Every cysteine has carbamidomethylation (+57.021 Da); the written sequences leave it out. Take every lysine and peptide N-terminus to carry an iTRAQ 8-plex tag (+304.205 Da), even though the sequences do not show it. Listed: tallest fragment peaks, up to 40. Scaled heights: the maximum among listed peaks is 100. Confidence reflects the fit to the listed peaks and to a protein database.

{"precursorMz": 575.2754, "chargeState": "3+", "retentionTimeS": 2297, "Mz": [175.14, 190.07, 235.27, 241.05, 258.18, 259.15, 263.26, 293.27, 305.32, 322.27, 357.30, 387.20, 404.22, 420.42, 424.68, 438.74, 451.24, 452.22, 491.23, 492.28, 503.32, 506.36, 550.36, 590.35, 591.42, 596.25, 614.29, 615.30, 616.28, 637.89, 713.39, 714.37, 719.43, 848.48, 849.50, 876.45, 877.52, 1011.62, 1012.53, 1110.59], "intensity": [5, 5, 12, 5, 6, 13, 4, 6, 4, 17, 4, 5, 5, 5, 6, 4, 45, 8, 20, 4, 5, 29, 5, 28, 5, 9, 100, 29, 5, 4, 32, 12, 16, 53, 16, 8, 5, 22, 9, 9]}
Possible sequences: {"N(deam)AVEEYVYEM(ox)R": "99%"}
Formula: C68[13C]7H114N17[15N]O26S | Explained intensity: 87% | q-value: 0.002 | Source protein: Heat shock 70 kDa protein 4 (Hspa4, O88600) | Position in protein: 619-629 | Precursor neutral mass: 1722.804 Da
Annotated peaks:
175.14	y1
322.27	y2
357.30	y5++
420.42	b1
424.68	b5++
438.74	y6++
451.24	y3
452.22	y3 isotope
491.23	b2
492.28	b2 isotope
503.32	y7++
506.36	b6++
590.35	b3
591.42	b3 isotope
596.25	y4-H2O
614.29	y4
615.30	y4 isotope
713.39	y5
714.37	y5 isotope
719.43	b4
848.48	b5
849.50	b5 isotope
876.45	y6
877.52	y6 isotope
1011.62	b6
1012.53	b6 isotope
1110.59	b7

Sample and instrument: The sample originates from Rattus rattus. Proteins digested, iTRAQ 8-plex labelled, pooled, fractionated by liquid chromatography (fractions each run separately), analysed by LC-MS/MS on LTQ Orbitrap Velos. Recorded for this sample: material: INS-1E insulinoma cells; strain: INS-1E. Enzyme: trypsin. Fragment spectra were generated by CID and measured on LTQ Orbitrap Velos. Fragment tolerance: 0.5 m/z.